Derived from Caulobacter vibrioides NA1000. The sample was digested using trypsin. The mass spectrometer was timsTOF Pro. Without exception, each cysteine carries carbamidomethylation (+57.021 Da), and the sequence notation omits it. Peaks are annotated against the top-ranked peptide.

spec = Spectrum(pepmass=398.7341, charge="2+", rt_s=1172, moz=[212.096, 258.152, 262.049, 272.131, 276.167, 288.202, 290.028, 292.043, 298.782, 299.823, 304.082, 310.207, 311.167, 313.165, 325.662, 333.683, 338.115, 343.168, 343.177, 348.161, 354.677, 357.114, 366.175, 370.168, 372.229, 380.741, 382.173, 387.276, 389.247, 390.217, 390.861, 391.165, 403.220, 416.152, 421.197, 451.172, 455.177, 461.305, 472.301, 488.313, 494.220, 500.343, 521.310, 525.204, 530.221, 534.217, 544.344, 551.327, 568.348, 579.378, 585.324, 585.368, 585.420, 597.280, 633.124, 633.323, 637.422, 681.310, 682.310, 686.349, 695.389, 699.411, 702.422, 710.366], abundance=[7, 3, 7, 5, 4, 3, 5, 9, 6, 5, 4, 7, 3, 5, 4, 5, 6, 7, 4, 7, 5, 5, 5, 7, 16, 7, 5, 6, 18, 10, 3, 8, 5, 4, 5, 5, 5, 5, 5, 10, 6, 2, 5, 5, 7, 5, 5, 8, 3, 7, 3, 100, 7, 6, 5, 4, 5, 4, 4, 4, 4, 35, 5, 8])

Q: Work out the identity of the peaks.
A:
mz,ion
276.17,y2
389.25,y3
488.31,y4
585.37,y5
699.41,y6
521.31,b5
258.15,y2-H2O
372.23,y3-NH3
568.35,y5-NH3
390.22,prec-NH3(2+)
311.17,internal NPV

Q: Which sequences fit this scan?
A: PNPVLTR (prob. 98%)

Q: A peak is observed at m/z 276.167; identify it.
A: m/z 276.167 = y2; the last 2 residues (TR), charge 1+.